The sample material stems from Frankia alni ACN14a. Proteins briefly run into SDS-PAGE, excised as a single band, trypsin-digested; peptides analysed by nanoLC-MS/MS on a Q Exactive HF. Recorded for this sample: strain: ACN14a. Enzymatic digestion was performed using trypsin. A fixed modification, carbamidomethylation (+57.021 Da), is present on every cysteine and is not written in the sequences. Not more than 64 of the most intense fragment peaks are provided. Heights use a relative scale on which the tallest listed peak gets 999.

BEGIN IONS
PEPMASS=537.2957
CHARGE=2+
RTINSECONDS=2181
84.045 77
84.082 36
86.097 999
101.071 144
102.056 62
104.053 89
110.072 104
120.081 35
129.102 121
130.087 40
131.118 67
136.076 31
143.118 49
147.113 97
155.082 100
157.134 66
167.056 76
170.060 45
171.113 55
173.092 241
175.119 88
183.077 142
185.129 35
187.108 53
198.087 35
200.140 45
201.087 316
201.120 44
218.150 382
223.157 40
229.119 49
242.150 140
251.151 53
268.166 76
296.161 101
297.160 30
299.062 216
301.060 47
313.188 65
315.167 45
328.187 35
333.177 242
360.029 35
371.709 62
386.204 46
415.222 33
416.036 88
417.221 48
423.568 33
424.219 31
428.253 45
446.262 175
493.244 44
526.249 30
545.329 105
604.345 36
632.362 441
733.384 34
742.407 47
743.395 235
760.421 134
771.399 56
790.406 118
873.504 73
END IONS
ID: EALQSVIDAK - 99%
Chemical formula: C46H80N12O17
Theoretical neutral mass: 1072.5764 Da
Intensity explained: 73%
Precursor neutral mass: 1072.577 Da
Order not fixed by the main ion series: E1-A2
Peak assignments: 84.045 [Imm-E-H2O], 84.082 [Imm-K-NH3], 86.097 [Imm-L/I], 101.071 [Imm-Q], 102.056 [a1], 129.102 [y1-H2O], 130.087 [y1-NH3], 147.113 [y1], 157.134 [int AL-CO], 173.092 [a2], 183.077 [b2-H2O], 185.129 [int AL], 187.108 [int SV], 200.140 [y2-H2O], 201.087 [b2], 218.150 [y2], 229.119 [int ID], 242.150 [int LQ], 296.161 [b3-H2O], 313.188 [int ALQ], 315.167 [y3-H2O], 328.187 [int VID], 333.177 [y3], 371.709 [y7-H2O++], 415.222 [int SVID], 424.219 [b4-H2O], 428.253 [y4-H2O], 446.262 [y4], 545.329 [y5], 632.362 [y6], 742.407 [y7-H2O], 743.395 [y7-NH3], 760.421 [y7], 873.504 [y8]